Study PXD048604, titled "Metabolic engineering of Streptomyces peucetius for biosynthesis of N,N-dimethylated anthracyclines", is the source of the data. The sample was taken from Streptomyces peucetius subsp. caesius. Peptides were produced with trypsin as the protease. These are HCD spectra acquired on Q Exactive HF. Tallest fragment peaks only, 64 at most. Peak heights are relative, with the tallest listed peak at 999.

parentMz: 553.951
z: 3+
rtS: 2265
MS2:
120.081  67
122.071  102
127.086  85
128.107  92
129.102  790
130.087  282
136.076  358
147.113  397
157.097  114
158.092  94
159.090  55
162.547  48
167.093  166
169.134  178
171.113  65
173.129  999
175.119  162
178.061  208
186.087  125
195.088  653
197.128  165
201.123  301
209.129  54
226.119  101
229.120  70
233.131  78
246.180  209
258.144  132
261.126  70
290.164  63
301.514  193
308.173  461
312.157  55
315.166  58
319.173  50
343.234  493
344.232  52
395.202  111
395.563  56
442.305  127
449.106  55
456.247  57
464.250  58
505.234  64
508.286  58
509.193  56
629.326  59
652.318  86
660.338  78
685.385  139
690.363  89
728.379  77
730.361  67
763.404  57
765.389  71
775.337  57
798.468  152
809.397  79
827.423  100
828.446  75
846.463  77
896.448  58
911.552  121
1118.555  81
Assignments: y1 +K = 147.11; y2 +V = 246.18; y6 = 690.36; y7 +H = 827.42; y9 +YQ = 1118.56; y11(2+) +GQ = 652.32; y13(2+) +GV = 730.36; b2 +SI = 201.12; b3 +G = 258.14; y1-18 = 129.10; y1-17 = 130.09; a2 = 173.13; immonium Y = 136.08
Assignment: SIGVGQYQHDLSEVK
Probability correct: 99%
PTMs: none
Share of listed intensity explained: 40%
Cleavages seen: 8 of 14
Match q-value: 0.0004
Protein match: RNA-binding transcriptional accessory protein (OGH68_32745, A0ABY6IJ72)
Protein positions: 462-476
Protein's organism: Streptomyces peucetius